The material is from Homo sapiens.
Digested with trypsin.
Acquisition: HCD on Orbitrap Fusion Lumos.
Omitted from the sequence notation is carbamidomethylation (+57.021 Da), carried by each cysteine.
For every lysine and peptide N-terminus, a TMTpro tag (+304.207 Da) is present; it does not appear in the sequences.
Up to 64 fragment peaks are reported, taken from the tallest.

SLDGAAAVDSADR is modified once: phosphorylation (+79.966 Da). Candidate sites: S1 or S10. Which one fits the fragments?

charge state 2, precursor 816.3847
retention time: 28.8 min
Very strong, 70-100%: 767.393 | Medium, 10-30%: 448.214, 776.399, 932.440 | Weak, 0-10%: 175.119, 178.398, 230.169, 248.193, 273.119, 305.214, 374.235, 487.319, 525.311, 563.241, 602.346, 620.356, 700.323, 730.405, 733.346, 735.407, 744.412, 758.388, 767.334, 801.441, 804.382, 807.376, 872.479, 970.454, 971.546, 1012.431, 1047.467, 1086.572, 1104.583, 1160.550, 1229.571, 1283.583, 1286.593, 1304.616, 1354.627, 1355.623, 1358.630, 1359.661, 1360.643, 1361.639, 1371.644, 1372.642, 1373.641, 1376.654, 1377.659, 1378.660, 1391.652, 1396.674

S1 carries the modification: S[Phospho]LDGAAAVDSADR. The fragment evidence, y4 at 448.214, y10 at 932.440 and y12 at 1160.550, agrees with S1 but not with S10.

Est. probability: 0.99
Peak identities: 175.119 y1; 273.119 y2-NH3; 305.214 intact tag; 448.214 y4; 487.319 b2-H3PO4; 563.241 y5; 602.346 b3-H3PO4; 700.323 b3; 730.405 b5-H3PO4; 733.346 y7; 767.393 p-H3PO4(2+); 801.441 b6-H3PO4; 804.382 y8; 807.376 p-H2O(2+); 872.479 b7-H3PO4; 932.440 y10; 970.454 b7; 971.546 b8-H3PO4; 1047.467 y11; 1086.572 b9-H3PO4; 1160.550 y12; 1359.661 b12-H3PO4